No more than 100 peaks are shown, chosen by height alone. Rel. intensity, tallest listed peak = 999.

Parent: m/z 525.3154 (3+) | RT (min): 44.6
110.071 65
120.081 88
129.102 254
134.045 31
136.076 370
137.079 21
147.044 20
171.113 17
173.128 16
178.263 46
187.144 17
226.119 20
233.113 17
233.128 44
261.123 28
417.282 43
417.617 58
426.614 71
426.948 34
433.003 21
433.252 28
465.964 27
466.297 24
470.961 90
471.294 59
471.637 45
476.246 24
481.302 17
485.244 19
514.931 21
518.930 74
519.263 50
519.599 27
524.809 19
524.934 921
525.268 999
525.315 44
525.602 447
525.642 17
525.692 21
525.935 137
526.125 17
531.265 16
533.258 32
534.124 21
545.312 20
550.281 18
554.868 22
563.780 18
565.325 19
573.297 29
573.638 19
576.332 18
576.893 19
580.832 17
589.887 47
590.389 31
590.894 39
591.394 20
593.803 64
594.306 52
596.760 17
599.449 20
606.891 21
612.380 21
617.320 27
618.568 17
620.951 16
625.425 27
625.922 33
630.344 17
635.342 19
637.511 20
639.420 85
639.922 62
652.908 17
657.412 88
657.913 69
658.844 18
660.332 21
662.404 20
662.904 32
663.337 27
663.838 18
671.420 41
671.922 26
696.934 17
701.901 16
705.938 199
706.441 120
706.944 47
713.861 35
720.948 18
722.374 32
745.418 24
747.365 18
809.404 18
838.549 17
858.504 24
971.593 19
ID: YPTIKILKKGQAVD
Conf.: near certain
Lower-ranked matches: none
Chemical formula: C73H124N18O20; Calculated mass: 1572.9239 Da; Precursor mass error: +0.3 ppm; Backbone bonds with an ion: 9 of 13; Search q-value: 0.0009; Protein match: Protein disulfide-isomerase A4 (PDIA4, P13667); Location: 137-150; Organism: Homo sapiens
Peak annotations: 136.08 -> immonium Y, 705.94 -> y13++, 706.44 -> y13++ isotope, 470.96 -> y13+++, 657.41 -> y12++, 657.91 -> y12++ isotope, 471.29 -> y13+++ isotope, 706.94 -> y13++ 2nd isotope, 233.13 -> a2, 525.32 -> parent+++, 671.42 -> b12++, 662.90 -> b12-NH3++, 134.05 -> y1, 261.12 -> b2, 617.32 -> y6, 671.92 -> b12++ isotope, 858.50 -> y8, 745.42 -> y7, 137.08 -> immonium Y isotope, 606.89 -> y11++, 662.40 -> b12-H2O++, 971.59 -> y9, 720.95 -> b13++, 696.93 -> y13-H2O++, 233.11 -> y2

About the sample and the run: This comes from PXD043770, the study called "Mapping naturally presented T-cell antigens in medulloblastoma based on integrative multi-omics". Species of origin: Homo sapiens. Experimental condition: material: brain tumor tissue; clinical group: medulloblastoma; extract: HLA class II immunoprecipitation (Tü39 and L243). No protease digestion was performed before the peptides were measured. Spectra were recorded on Orbitrap Fusion Lumos using HCD fragmentation.